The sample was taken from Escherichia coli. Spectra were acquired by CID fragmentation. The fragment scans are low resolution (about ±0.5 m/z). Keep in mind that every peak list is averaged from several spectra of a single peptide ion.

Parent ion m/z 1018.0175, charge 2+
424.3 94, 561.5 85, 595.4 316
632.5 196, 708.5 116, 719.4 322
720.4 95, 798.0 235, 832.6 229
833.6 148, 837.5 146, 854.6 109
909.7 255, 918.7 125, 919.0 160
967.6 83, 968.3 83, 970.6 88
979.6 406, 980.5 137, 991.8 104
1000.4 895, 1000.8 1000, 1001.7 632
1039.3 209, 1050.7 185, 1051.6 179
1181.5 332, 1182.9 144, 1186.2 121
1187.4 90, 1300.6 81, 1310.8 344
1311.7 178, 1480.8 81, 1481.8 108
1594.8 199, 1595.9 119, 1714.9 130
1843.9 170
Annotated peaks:
| m/z | ion |
|---|---|
| 561.5 | y4 |
| 632.5 | y5 +A |
| 719.4 | y6 +S |
| 832.6 | y7 +L |
| 979.6 | y8 +F |
| 1050.7 | y9 +A |
| 1181.5 | y10 +M |
| 1310.8 | y11 +E |
| 1480.8 | y13 +GL |
| 1594.8 | y14 +N |
| 798.0 | y14^2 |
| 918.7 | y16^2 +QI |
| 854.6 | b8 |
| 909.7 | y16-18^2 |
| 424.3 | b4-17 |
| 595.4 | b6-17 |
| 708.5 | b7-17 |
| 837.5 | b8-17 |
| 967.6 | b9-18 |
| 1714.9 | b16-18 |
| 1843.9 | b17-17 |
| 720.4 | y6 M+1 |
| 833.6 | y7 M+1 |
| 980.5 | y8 M+1 |
| 1311.7 | y11 M+1 |
| 1595.9 | y14 M+1 |
Candidate: QAQINGLEMAFLSAEEKR - 99%
Intensity explained: 55%
Bonds covered: 11 of 17
Species: Escherichia coli
Stretches of unproven order: Q1-A2, Q3-I4, G6-L7, E15-R18